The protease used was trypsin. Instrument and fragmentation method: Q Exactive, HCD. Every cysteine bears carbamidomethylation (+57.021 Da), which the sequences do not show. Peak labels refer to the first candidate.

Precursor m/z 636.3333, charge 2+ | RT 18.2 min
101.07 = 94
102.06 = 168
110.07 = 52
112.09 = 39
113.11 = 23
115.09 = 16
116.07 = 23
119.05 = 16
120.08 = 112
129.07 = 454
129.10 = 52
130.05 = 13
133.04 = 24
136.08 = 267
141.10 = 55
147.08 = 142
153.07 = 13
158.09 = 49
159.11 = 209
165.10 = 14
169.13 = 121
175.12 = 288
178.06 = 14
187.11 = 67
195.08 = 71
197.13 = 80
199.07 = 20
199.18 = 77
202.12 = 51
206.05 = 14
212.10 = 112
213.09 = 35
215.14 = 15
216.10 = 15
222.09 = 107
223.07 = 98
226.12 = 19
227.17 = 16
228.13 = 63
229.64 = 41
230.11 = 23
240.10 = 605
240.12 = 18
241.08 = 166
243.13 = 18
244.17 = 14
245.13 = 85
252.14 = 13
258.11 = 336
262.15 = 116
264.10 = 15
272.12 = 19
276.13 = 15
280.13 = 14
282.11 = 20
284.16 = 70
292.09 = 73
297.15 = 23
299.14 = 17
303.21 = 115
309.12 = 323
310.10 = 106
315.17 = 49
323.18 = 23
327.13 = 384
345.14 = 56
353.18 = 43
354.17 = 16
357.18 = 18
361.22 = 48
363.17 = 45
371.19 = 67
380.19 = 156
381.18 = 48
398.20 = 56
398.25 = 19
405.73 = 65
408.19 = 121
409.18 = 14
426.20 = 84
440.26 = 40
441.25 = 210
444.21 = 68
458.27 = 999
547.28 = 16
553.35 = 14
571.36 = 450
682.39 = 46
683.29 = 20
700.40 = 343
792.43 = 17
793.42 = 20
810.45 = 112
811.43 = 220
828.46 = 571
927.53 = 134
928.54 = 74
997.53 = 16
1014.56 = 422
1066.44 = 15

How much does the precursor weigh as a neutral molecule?
1270.652 Da, calculated as (m/z − 1.00728) × 2.

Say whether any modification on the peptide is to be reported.
No, there is none to report.

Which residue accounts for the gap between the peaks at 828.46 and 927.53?
A residue mass of 99.07, that of valine (V), matches the observed gap of 99.07.

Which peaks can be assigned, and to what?
175.12: y1 +R
262.15: y2 +S
361.22: y3 +V
458.27: y4 +P
571.36: y5 +I
700.40: y6 +E
828.46: y7 +Q
927.53: y8 +V
1014.56: y9 +S
258.11: b2 +EQ
345.14: b3 +S
444.21: b4 +V
158.09: y1-NH3
245.13: y2-NH3
440.26: y4-H2O
441.25: y4-NH3
553.35: y5-H2O
682.39: y6-H2O
810.45: y7-H2O
811.43: y7-NH3
405.73: y7-H2O^2+
997.53: y9-NH3
240.10: b2-H2O
241.08: b2-NH3
327.13: b3-H2O
426.20: b4-H2O
683.29: b6-H2O
102.06: a1
230.11: a2
159.11: SV-CO internal
169.13: PV-CO internal
187.11: SV internal
197.13: PV internal
215.14: EI-CO internal
216.10: QS internal
228.13: VQ internal
243.13: EI internal
284.16: PVS internal
297.15: QSV-H2O internal
315.17: QSV internal
353.18: QEI-H2O internal
357.18: VQE internal
371.19: QEI internal
101.07: Q immonium
112.09: R-NH3 immonium

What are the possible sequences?
EQSVQEIPVSR - 99%

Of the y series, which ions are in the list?
y1, y2, y3, y4, y5, y6, y7, y8 and y9.